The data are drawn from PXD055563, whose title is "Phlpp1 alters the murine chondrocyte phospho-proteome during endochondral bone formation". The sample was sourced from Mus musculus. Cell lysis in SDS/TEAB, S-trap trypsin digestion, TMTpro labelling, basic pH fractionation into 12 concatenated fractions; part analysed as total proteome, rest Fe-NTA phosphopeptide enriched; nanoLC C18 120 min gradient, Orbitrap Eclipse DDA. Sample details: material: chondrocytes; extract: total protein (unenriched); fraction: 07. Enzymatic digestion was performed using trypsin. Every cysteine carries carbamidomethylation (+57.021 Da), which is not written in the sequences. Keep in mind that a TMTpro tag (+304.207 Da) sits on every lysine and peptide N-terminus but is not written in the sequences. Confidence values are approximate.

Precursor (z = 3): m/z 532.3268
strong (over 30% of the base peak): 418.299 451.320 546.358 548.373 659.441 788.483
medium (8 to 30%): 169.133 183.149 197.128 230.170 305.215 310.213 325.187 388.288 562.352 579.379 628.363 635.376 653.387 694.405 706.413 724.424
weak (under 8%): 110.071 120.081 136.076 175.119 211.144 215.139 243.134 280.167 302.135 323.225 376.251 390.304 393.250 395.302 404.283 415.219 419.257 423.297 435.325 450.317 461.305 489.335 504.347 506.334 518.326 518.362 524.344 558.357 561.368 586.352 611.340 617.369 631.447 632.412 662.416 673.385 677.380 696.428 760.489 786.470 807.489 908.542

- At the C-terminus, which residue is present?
  It is lysine (K).

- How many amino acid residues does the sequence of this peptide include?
  8 residues long.

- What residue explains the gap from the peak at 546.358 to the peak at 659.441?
  The peaks are 113.083 apart, matching leucine or isoleucine (L/I) with residue mass 113.084.

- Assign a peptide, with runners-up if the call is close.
  LQLEIDQK
Chance of being right: 0.99

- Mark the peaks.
  215.139,internal-LE-CO
243.134,internal-LE
305.215,cleaved tag
390.304,a1
418.299,b1
451.320,y1
518.362,a2
546.358,b2
561.368,y2-H2O
562.352,y2-NH3
579.379,y2
631.447,a3
659.441,b3
677.380,y3-NH3
694.405,y3
760.489,a4
788.483,b4
807.489,y4